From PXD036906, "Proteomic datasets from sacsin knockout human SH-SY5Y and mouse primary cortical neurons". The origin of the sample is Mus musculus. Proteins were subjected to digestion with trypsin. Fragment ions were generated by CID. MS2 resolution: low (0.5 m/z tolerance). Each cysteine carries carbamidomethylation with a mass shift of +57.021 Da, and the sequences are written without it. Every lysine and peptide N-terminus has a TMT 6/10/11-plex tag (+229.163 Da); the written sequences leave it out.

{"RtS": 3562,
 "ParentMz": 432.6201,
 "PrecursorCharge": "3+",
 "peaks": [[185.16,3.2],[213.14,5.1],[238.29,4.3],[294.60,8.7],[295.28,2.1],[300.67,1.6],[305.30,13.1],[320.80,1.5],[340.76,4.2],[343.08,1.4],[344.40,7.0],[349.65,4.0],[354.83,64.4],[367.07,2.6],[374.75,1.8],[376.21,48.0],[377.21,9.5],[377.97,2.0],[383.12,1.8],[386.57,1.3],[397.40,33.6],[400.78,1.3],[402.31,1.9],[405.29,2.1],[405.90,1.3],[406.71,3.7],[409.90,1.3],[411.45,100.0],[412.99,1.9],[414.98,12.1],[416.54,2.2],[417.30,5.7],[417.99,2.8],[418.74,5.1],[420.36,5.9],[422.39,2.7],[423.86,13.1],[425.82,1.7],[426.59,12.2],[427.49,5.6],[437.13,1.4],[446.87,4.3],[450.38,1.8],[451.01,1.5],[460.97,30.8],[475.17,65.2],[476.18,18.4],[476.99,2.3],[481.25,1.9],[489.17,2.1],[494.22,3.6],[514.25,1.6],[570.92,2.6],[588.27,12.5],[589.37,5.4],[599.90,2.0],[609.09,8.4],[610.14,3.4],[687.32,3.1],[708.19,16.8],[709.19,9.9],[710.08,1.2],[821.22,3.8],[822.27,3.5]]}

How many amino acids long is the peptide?
Its length is 7 residues.

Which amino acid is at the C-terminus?
K, lysine.

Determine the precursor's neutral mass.
It is 1294.838 Da, since (m/z − 1.00728) × 3 gives that value.

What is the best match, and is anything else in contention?
HIEVIVK, fairly high

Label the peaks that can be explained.
294.60 (y3^2), 305.30 (b3^2), 344.40 (y4^2), 354.83 (b4^2), 367.07 (b1), 376.21 (y1), 377.21 (y1+i), 411.45 (b5^2), 426.59 (prec-H2O^3), 460.97 (b6^2), 475.17 (y2), 476.18 (y2+i), 588.27 (y3), 589.37 (y3+i), 609.09 (b3), 610.14 (b3+i), 687.32 (y4), 708.19 (b4), 709.19 (b4+i), 821.22 (b5)

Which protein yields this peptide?
Sorting nexin-14 (Snx14, Q8BHY8), residues 228 to 234.

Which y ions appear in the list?
y1, y2, y3 and y4.

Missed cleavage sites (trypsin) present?
No.